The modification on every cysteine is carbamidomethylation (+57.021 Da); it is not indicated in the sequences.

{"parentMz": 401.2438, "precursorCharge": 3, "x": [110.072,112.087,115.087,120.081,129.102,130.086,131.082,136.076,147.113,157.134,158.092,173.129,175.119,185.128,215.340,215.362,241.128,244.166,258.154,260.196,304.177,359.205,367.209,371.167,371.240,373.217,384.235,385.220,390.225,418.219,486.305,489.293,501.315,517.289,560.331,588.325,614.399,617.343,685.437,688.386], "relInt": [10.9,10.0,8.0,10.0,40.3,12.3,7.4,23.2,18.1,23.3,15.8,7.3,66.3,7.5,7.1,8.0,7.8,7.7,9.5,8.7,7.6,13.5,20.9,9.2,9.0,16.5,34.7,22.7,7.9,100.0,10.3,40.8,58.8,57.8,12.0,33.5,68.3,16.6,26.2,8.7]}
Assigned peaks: 147.113 is y(1) +K, 244.166 is y(2) +P, 501.315 is y(4) +TR, 614.399 is y(5) +I, 685.437 is y(6) +A, 304.177 is b(2) +RF, 418.219 is b(3) +N, 517.289 is b(4) +V, 588.325 is b(5) +A, 129.102 is y(1)-H2O, 130.086 is y(1)-NH3, 390.225 is a(3), 489.293 is a(4), 560.331 is a(5), 157.134 is int. AI-CO, 185.128 is int. AI, 258.154 is int. TR, 371.240 is int. ITR, 112.087 is imm(R-NH3), 120.081 is imm(F)
Putative peptide: RFNVAITRPK
Probability: 99%
Other contenders: none close
Elemental formula: C54H92N18O13
Precursor error: +0.4 ppm
Explained intensity: 63%
Cleavages seen: 7 of 9
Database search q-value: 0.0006
Protein's organism: Mus musculus
Neutral mass: 1200.710 Da
Residues the ladder does not order: R1-F2, T7-R8

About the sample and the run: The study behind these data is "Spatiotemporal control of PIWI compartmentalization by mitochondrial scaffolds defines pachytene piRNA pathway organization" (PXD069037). The origin of the sample is Mus musculus. The sample: material: testis; genotype: wild type; time: adult; extract: immunoprecipitate. The digestion used trypsin. Data were collected on Q Exactive. Fragment peaks have been charge-reduced to 1+ wherever their charge could be determined.